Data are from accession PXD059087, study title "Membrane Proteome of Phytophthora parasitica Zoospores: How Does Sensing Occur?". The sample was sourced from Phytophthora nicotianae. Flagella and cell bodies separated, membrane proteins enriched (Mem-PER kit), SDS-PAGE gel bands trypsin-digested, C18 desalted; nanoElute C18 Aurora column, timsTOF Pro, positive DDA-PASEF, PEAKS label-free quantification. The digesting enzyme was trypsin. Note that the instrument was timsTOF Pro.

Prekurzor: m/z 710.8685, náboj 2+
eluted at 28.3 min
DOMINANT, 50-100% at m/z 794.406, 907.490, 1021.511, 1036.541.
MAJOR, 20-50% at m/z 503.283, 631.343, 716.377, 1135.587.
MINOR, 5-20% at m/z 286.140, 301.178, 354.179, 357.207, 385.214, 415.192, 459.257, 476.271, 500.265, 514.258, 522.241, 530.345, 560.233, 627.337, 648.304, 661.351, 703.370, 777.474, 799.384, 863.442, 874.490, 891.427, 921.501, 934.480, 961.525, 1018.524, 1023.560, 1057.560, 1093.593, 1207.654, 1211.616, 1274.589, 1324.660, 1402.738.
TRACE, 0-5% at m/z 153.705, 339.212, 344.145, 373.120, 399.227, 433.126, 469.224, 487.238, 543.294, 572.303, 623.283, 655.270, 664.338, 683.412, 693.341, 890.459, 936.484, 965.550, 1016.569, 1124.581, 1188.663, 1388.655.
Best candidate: VDAVELYQDQLK (confidence 99%)
Modified residues: none; Elemental formula: C63H101N15O22; Calculated monoisotopic mass: 1419.7246 Da; Share of listed intensity explained: 46%; Bond coverage: 6 of 11; Precursor neutral mass: 1419.722 Da; Residues whose order the peaks leave open: V1-A3, D9-K12
Ion assignments: b3 286.140, b4 385.214, y4 503.283, b5 514.258, b6 627.337, y5 631.343, y6 794.406, y7-NH3 890.459, y7 907.490, y8-H2O 1018.524, y8 1036.541